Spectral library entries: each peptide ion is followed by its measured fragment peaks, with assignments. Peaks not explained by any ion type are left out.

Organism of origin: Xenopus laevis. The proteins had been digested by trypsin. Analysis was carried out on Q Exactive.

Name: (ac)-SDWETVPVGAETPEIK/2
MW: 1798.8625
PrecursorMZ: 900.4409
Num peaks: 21
129.102 44 y1-H2O
130.086 15 y1-NH3
147.113 16 y1
159.091 100 imm. W
227.065 8 b2-H2O
228.134 6 VGA internal
258.110 6 GAE internal
260.196 16 y2
325.187 4 PVGA internal
340.187 7 PEI internal
403.159 30 a3
413.144 9 b3-H2O
431.155 37 b3
486.292 29 y4
542.190 8 b4-H2O
555.277 8 PVGAET internal
560.199 9 b4
587.339 9 y5
643.235 27 b5-H2O
844.442 8 y8
1040.561 40 y10
Confidence in the match: 0.99